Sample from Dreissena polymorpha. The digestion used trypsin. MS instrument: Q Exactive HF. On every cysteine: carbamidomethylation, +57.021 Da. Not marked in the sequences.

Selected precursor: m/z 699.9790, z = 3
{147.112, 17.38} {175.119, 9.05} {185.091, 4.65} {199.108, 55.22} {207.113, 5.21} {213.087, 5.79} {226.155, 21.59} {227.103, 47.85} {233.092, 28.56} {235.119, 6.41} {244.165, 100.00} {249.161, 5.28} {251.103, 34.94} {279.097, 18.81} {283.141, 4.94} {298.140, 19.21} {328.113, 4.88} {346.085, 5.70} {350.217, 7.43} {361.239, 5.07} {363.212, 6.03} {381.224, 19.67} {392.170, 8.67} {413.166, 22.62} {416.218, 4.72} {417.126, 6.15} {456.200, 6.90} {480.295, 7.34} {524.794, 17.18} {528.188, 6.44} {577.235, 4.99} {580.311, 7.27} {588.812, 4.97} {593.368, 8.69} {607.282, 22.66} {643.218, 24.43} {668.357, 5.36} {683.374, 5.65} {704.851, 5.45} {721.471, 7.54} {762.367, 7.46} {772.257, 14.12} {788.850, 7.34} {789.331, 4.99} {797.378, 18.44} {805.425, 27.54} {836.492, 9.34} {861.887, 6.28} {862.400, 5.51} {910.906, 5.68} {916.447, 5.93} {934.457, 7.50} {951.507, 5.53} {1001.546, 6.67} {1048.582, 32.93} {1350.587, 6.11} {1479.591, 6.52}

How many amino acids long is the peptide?
18 residues in total.

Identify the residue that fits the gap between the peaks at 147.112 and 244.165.
The distance between the peaks is 97.053, which fits the residue mass of proline (P), 97.053.

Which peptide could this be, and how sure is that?
YDPEADDDEPDDKIVHPK [high]

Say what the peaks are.
147.11 = y1, 244.17 = y2, 381.22 = y3, 480.30 = y4, 593.37 = y5, 721.47 = y6, 361.24 = y6^2, 836.49 = y7, 1048.58 = y9, 524.79 = y9^2, 797.38 = y14^2, 861.89 = y15^2, 607.28 = y16^3, 279.10 = b2, 226.16 = y2-H2O, 363.21 = y3-H2O, 580.31 = y10-H2O^2, 788.85 = y14-NH3^2, 251.10 = a2, 185.09 = int(DP-CO), 199.11 = int(PE-CO), 213.09 = int(DP), 227.10 = int(PE), 235.12 = int(HP), 298.14 = int(PEA), 328.11 = int(PDD), 350.22 = int(IVH), 413.17 = int(DPEA), 417.13 = int(ADDD), 643.22 = int(PEADDD), 668.36 = int(PDDKIV)